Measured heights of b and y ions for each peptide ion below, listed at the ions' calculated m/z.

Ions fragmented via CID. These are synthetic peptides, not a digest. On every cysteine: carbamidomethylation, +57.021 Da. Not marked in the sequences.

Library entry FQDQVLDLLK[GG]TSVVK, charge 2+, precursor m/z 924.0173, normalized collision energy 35
[276.13,0.06] [b2]
[345.25,0.06] [y3]
[391.16,0.12] [b3]
[432.28,0.17] [y4]
[444.78,0.02] [y7(2+)]
[501.32,0.02] [y8(2+)]
[519.22,0.09] [b4]
[533.33,0.38] [y5]
[558.83,0.01] [y9(2+)]
[615.38,0.03] [y10(2+)]
[618.29,0.19] [b5]
[657.86,0.03] [b10(2+)]
[664.91,0.07] [y11(2+)]
[708.38,0.01] [b11(2+)]
[728.94,0.08] [y12(2+)]
[731.37,0.13] [b6]
[751.90,0.01] [b12(2+)]
[775.47,0.81] [y6]
[786.45,0.19] [y13(2+)]
[801.43,0.05] [b13(2+)]
[846.40,0.22] [b7]
[850.96,0.04] [b14(2+)]
[888.55,0.58] [y7]
[959.48,0.17] [b8]
[1001.64,0.54] [y8]
[1072.57,0.28] [b9]
[1116.66,0.78] [y9]
[1229.75,1.00] [y10]
[1314.71,0.22] [b10]
[1328.81,0.24] [y11]
[1415.75,0.10] [b11]
[1456.87,0.10] [y12]
[1502.78,0.06] [b12]
[1571.90,0.19] [y13]
[1601.85,0.07] [b13]
[1700.92,0.06] [b14]

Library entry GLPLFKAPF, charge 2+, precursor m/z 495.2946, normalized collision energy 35
[263.14,0.02] [y2]
[381.25,0.01] [b4]
[410.24,1.00] [y7(2+)]
[412.76,0.01] [b8(2+)]
[462.27,0.01] [y4]
[528.32,0.01] [b5]
[609.34,0.04] [y5]
[727.45,0.03] [b7]
[819.48,0.03] [y7]

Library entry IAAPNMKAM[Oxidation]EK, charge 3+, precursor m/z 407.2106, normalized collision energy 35
[147.11,0.05] [y1]
[185.13,0.21] [b2]
[256.17,0.06] [b3]
[276.16,0.04] [y2]
[353.22,0.03] [b4]
[363.70,0.03] [b7(2+)]
[377.19,0.03] [y6(2+)]
[399.22,0.06] [b8(2+)]
[423.19,0.02] [y3]
[434.21,0.03] [y7(2+)]
[472.74,0.02] [b9(2+)]
[482.73,0.53] [y8(2+)]
[494.23,0.03] [y4]
[518.25,1.00] [y9(2+)]
[537.26,0.02] [b10(2+)]
[553.77,0.72] [y10(2+)]

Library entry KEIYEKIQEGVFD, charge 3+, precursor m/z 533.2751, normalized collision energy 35
[281.11,0.23] [y2]
[437.20,0.01] [y4]
[452.76,0.02] [b7(2+)]
[516.79,0.07] [b8(2+)]
[566.25,0.03] [y5]
[581.31,0.05] [b9(2+)]
[609.82,0.02] [b10(2+)]
[659.36,0.63] [b11(2+)]
[663.33,0.03] [b5]
[732.89,1.00] [b12(2+)]

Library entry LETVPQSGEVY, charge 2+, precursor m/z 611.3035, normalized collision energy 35
[182.08,0.03] [y1]
[243.13,0.02] [b2]
[281.15,0.03] [y2]
[344.18,0.05] [b3]
[443.25,0.35] [b4]
[467.21,0.04] [y4]
[540.30,0.02] [b5]
[554.25,0.06] [y5]
[668.36,0.05] [b6]
[682.30,0.02] [y6]
[755.39,0.04] [b7]
[779.36,1.00] [y7]
[812.41,0.01] [b8]
[878.43,0.05] [y8]
[941.46,0.06] [b9]
[1040.53,0.15] [b10]

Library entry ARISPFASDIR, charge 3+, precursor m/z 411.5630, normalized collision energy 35
[175.12,0.01] [y1]
[245.63,0.06] [y4(2+)]
[263.16,0.15] [b5(2+)]
[281.15,0.22] [y5(2+)]
[288.20,0.15] [y2]
[336.70,0.53] [b6(2+)]
[372.21,1.00] [b7(2+)]
[403.23,0.19] [y3]
[428.26,0.07] [b4]
[473.24,0.08] [b9(2+)]
[490.26,0.57] [y4]
[503.27,0.02] [y9(2+)]
[525.31,0.02] [b5]
[529.79,0.02] [b10(2+)]
[561.30,0.44] [y5]
[672.38,0.22] [b6]
[708.37,0.02] [y6]
[743.42,0.04] [b7]

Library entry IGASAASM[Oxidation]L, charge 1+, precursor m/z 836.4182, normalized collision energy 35
[279.14,0.18] [y2]
[329.18,0.02] [b4]
[366.17,0.40] [y3]
[400.22,0.16] [b5]
[437.21,0.58] [y4]
[471.26,0.71] [b6]
[508.24,0.49] [y5]
[558.29,0.27] [b7]
[595.28,0.55] [y6]
[666.31,0.31] [y7]
[705.32,1.00] [b8]
[723.33,0.33] [y8]

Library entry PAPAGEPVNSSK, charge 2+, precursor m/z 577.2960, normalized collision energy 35
[169.10,0.01] [b2]
[337.19,0.01] [b4]
[493.25,1.00] [y10(2+)]
[523.25,0.03] [b6]
[528.77,0.04] [y11(2+)]
[631.34,0.06] [y6]
[760.38,0.01] [y7]
[817.41,0.06] [y8]
[888.44,0.02] [y9]
[985.49,0.14] [y10]

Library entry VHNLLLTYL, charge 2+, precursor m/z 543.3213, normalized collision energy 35
[237.13,0.13] [b2]
[295.17,0.57] [y2]
[396.21,0.53] [y3]
[464.26,0.43] [b4]
[477.77,1.00] [b8(2+)]
[509.30,0.28] [y4]
[577.35,0.36] [b5]
[622.38,0.04] [y5]
[690.43,0.87] [b6]
[791.48,0.70] [b7]
[954.54,0.26] [b8]

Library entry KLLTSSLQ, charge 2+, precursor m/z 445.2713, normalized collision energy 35
[147.08,0.33] [y1]
[242.19,0.07] [b2]
[260.16,0.09] [y2]
[347.19,0.10] [y3]
[355.27,0.30] [b3]
[372.24,0.03] [b7(2+)]
[434.22,0.26] [y4]
[456.32,0.22] [b4]
[535.27,0.32] [y5]
[543.35,0.13] [b5]
[630.38,0.12] [b6]
[648.36,0.15] [y6]
[743.47,1.00] [b7]
[761.44,0.04] [y7]

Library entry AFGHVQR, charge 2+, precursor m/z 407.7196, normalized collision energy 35
[175.12,0.28] [y1]
[219.11,0.19] [b2]
[270.16,0.39] [y4(2+)]
[276.13,0.06] [b3]
[298.67,1.00] [y5(2+)]
[303.18,0.29] [y2]
[320.66,0.01] [b6(2+)]
[372.20,0.64] [y6(2+)]
[402.25,0.58] [y3]
[413.19,0.06] [b4]
[512.26,0.19] [b5]
[539.30,0.16] [y4]
[596.33,0.98] [y5]
[640.32,0.12] [b6]
[743.39,0.02] [y6]

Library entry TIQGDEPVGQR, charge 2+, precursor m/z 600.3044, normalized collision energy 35
[215.14,0.05] [b2]
[343.20,0.07] [b3]
[360.20,0.13] [y3]
[400.22,0.01] [b4]
[493.24,1.00] [y9(2+)]
[515.25,0.04] [b5]
[549.78,0.02] [y10(2+)]
[556.32,0.24] [y5]
[644.29,0.06] [b6]
[685.36,0.08] [y6]
[800.39,0.04] [y7]
[840.41,0.04] [b8]
[857.41,0.30] [y8]
[985.47,0.18] [y9]
[1025.49,0.02] [b10]

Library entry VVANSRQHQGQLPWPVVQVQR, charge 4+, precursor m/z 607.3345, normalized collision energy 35
[303.18,0.04] [y2]
[315.19,0.03] [y5(2+)]
[402.25,0.08] [y3]
[413.25,0.37] [y7(2+)]
[440.24,0.02] [b12(3+)]
[472.59,0.05] [b13(3+)]
[530.30,0.14] [y4]
[534.61,0.33] [b14(3+)]
[554.82,0.02] [y9(2+)]
[557.97,0.21] [y14(3+)]
[566.97,0.37] [b15(3+)]
[599.99,0.02] [b16(3+)]
[600.66,0.01] [y15(3+)]
[629.37,0.27] [y5]
[633.01,0.14] [b17(3+)]
[659.85,0.22] [b12(2+)]
[675.70,0.06] [b18(3+)]
[703.90,0.01] [y12(2+)]
[708.38,0.12] [b13(2+)]
[728.44,0.08] [y6]
[743.40,0.02] [y19(3+)]
[751.41,0.02] [b20(3+)]
[801.42,1.00] [b14(2+)]
[825.49,0.19] [y7]
[849.94,0.02] [b15(2+)]
[899.48,0.23] [b16(2+)]
[900.49,0.08] [y15(2+)]
[949.01,0.03] [b17(2+)]
[1013.04,0.03] [b18(2+)]